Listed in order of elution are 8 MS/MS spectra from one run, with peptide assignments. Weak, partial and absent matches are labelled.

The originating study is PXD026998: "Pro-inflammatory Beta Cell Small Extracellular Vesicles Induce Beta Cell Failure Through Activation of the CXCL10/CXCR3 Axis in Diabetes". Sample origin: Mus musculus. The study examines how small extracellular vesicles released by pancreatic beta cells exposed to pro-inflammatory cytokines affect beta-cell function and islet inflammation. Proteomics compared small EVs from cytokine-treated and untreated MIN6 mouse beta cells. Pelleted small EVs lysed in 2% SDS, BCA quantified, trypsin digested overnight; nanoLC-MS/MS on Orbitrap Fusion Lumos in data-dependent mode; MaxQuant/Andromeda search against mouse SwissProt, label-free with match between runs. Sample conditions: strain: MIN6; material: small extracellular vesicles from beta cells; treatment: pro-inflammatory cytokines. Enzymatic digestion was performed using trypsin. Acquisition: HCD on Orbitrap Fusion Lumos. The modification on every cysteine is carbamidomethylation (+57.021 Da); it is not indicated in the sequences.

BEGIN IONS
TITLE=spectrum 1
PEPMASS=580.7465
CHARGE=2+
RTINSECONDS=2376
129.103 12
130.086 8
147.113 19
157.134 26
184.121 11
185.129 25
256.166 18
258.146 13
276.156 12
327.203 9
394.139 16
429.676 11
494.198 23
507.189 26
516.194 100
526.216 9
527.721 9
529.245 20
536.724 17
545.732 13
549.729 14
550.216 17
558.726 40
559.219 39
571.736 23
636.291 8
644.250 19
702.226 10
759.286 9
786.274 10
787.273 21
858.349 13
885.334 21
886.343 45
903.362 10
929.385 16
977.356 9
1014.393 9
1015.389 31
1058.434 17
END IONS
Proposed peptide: ALAAAGYDVEK + an iron(III) ion in place of three protons (+52.911 Da) (site open) [probable]
Assignments: 157.13 = a2, 185.13 = b2, 571.74 = parent-H2O^2, 885.33 = b9, 147.11 = y1, 256.17 = b3, 258.15 = y2-H2O, 276.16 = y2, 129.10 = y1-H2O, 327.20 = b4, 130.09 = y1-NH3

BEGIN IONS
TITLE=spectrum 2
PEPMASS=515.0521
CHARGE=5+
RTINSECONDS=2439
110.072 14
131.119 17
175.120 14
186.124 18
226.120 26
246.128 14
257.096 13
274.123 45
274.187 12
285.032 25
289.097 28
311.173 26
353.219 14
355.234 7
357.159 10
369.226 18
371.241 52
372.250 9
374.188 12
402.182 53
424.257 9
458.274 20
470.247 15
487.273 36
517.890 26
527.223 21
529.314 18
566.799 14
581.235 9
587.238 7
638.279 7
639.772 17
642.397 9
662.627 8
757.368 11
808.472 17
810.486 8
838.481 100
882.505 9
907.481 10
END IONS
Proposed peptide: ICPQPEEHRIQHHTLLASPVR + an iron(III) ion in place of three protons (+52.911 Da) (site open) [possible]
Assignments: 371.24 = y3, 274.12 = b2, 458.27 = y4, 186.12 = y3^2, 529.31 = y5, 246.13 = a2, 175.12 = y1, 110.07 = H immonium, 274.19 = y2, 642.40 = y6

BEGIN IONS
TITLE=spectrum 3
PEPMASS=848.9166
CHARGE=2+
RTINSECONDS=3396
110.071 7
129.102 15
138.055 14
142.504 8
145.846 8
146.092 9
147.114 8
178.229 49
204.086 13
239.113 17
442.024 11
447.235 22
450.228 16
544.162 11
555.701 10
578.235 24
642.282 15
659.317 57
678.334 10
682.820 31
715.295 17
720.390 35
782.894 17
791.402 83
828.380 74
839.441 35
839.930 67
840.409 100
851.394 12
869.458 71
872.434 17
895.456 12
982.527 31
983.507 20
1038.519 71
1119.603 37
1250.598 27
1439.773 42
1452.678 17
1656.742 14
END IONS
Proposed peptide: N[Deamidated]GGPNHHLPLPDNWK [confident]
Chemical formula: C76H109N23O22
Matched intensity: 57%
Assignments: 840.41 = parent-NH3^2, 791.40 = y14^2, 828.38 = b8, 1038.52 = b10, 869.46 = y7, 659.32 = y5, 1119.60 = y9, 682.82 = b13^2, 1250.60 = b12, 578.24 = b6, 447.24 = y3, 715.30 = b7, 782.89 = y14-NH3^2, 129.10 = y1-H2O, 147.11 = y1, 110.07 = H immonium

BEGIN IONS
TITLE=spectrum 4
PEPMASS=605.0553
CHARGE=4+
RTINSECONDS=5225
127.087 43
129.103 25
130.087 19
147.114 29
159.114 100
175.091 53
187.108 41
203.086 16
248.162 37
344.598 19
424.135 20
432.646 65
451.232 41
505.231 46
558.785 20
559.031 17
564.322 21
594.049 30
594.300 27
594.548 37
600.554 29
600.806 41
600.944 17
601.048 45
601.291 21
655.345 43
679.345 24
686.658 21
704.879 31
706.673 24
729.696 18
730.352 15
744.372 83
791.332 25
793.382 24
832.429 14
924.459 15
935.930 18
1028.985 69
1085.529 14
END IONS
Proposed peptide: SVLGDVGITEVFSDRADLSGITK and a calcium ion in place of two protons (+37.947 Da), position not fixed by the fragments [possible]
Assignments: 159.11 = a2, 744.37 = y21^3, 1028.99 = b20^2, 655.35 = y12^2, 600.81 = parent-H2O^4 isotope, 187.11 = b2, 248.16 = y2, 704.88 = y13^2, 600.55 = parent-H2O^4, 147.11 = y1, 129.10 = y1-H2O, 706.67 = y20^3, 130.09 = y1-NH3, 1085.53 = b21^2

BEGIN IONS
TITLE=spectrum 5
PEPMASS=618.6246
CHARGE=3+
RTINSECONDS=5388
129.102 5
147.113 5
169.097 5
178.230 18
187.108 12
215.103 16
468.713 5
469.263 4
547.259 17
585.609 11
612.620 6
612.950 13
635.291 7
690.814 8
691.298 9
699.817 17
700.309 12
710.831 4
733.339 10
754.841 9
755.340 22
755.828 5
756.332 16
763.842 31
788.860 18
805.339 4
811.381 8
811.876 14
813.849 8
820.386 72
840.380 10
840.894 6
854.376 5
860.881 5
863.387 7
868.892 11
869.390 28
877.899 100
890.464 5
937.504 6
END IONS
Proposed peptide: VDLQEINNWVQAQMK, carrying a calcium ion in place of two protons (+37.947 Da) at an undetermined site [unlikely]
Assignments: 877.90 = y14^2, 820.39 = y13^2, 763.84 = y12^2, 869.39 = y14-NH3^2, 547.26 = y13^3, 699.82 = y11^2, 215.10 = b2, 811.88 = y13-NH3^2, 612.95 = parent-NH3^3, 187.11 = a2, 868.89 = y14-H2O^2, 754.84 = y12-H2O^2, 691.30 = y11-NH3^2, 690.81 = y11-H2O^2, 811.38 = y13-H2O^2, 612.62 = parent-H2O^3, 147.11 = y1, 890.46 = y7, 129.10 = y1-H2O

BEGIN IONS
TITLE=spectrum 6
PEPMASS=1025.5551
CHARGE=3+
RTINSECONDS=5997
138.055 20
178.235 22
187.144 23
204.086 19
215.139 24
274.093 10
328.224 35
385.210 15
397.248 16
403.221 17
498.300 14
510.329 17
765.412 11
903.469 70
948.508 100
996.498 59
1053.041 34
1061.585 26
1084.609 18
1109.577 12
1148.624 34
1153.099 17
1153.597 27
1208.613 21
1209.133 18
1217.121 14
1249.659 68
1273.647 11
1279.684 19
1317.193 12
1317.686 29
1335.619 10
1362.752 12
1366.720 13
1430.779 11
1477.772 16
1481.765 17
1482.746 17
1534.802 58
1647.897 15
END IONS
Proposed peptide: TILLSIQ[Deamidated]SLLGEPNIDSPLNTHAAELWK [possible]; or TILLSIQSLLGEPNIDSPLNTHAAELWK selected as M+1 [unlikely]
Assignments for the first candidate: 903.47 = y16^2, 996.50 = y18^2, 328.22 = b3, 1053.04 = y19^2, 1317.69 = y24^2, 1153.60 = y21^2 isotope, 215.14 = b2, 187.14 = a2, 1208.61 = y22-H2O^2, 1279.68 = y11, 1153.10 = y21^2, 1481.77 = y13, 510.33 = b5-H2O, 385.21 = int(AAEL), 1366.72 = y12, 1362.75 = b26-H2O^2, 1109.58 = y20^2, 1430.78 = y26^2

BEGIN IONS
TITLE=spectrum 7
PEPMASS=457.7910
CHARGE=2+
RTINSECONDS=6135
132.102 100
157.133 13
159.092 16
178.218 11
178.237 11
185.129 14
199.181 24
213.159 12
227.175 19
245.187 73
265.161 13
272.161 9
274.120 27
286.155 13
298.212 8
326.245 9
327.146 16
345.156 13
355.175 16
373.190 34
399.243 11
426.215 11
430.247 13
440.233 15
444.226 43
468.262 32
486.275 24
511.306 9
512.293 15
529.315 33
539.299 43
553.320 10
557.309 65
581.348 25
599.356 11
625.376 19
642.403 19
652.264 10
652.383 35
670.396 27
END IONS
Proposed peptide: [Delta:H(2)C(2)]-TGKMILLL [probable]
Matched intensity: 52%
Assignments: 132.10 = y1, 245.19 = y2, 557.31 = b5, 444.23 = b4, 539.30 = b5-H2O, 652.38 = b6-H2O, 529.32 = a5, 670.40 = b6, 642.40 = a6, 227.18 = y2-H2O, 430.25 = int(GKMI), 426.22 = b4-H2O

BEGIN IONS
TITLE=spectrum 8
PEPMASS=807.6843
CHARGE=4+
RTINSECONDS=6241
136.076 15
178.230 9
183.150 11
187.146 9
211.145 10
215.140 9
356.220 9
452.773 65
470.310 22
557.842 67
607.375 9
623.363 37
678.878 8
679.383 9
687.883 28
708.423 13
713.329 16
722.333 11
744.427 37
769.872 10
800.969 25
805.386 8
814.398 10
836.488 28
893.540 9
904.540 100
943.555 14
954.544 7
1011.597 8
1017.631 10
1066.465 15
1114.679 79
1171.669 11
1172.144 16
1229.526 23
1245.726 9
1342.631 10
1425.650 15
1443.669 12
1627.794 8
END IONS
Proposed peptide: GGVDDEVTLSAYITIALLEMPLPVTHPVVR, carrying a sodium ion in place of a proton (+21.982 Da) at an undetermined site [probable]
Assignments: 904.54 = y8, 1114.68 = y10, 557.84 = y10^2, 452.77 = y8^2, 744.43 = y13^2, 623.36 = y11^2, 687.88 = y12^2, 836.49 = y15^2, 800.97 = y14^2, 1229.53 = b12, 470.31 = y4, 1066.47 = b11, 136.08 = Y immonium, 1425.65 = b14-H2O, 943.56 = y17^2, 708.42 = y6, 1443.67 = b14, 183.15 = int(PL-CO), 1342.63 = b13, 211.15 = int(PL), 1017.63 = y9, 187.15 = int(TL-CO), 1245.73 = y11, 679.38 = y12-H2O^2 isotope, 607.38 = y5, 215.14 = int(TL), 356.22 = int(LLE), 1627.79 = b16, 678.88 = y12-H2O^2